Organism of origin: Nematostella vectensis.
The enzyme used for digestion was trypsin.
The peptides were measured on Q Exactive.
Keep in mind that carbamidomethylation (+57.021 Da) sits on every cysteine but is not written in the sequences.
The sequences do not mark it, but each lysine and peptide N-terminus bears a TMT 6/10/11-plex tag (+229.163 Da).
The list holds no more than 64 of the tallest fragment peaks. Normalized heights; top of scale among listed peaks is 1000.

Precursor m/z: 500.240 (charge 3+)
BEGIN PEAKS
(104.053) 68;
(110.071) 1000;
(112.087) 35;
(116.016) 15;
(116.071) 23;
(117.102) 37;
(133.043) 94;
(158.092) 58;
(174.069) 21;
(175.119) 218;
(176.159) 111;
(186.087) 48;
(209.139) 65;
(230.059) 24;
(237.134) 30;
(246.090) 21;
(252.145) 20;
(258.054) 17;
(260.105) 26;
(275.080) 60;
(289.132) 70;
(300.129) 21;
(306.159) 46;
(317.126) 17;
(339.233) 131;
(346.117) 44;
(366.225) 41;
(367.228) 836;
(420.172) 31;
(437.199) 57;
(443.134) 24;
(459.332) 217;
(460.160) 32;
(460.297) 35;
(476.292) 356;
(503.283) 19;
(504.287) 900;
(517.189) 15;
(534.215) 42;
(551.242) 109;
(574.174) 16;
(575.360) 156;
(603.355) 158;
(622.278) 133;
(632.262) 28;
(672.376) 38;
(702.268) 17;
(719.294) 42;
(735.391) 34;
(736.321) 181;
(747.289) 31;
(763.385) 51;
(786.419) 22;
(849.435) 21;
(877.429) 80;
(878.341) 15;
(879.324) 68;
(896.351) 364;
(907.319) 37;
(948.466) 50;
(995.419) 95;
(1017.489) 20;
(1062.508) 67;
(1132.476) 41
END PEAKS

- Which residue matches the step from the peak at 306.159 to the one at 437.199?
  The distance between the peaks is 131.040, which fits the residue mass of methionine (M), 131.040.

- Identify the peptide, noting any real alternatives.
  HHVCNANMMR
Assignment confidence: 99%

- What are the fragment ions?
  104.053: immonium M | 110.071: immonium H | 112.087: immonium R-NH3 | 133.043: immonium C(cam) | 158.092: y1-NH3 | 175.119: y1 | 186.087: internal-NA | 209.139: internal-HV-CO | 237.134: internal-HV | 246.090: internal-NM | 260.105: internal-VC | 275.080: internal-CN | 289.132: y2-NH3 | 300.129: internal-NAN | 306.159: y2 | 317.126: internal-ANM | 339.233: a1 | 346.117: internal-CNA | 367.228: b1 | 420.172: y3-NH3 | 437.199: y3 | 460.160: internal-CNAN | 476.292: a2 | 504.287: b2 | 534.215: y4-NH3 | 551.242: y4 | 575.360: a3 | 603.355: b3 | 622.278: y5 | 719.294: y6-NH3 | 735.391: a4 | 736.321: y6 | 763.385: b4 | 849.435: a5 | 877.429: b5 | 879.324: y7-NH3 | 896.351: y7 | 948.466: b6 | 995.419: y8 | 1062.508: b7 | 1132.476: y9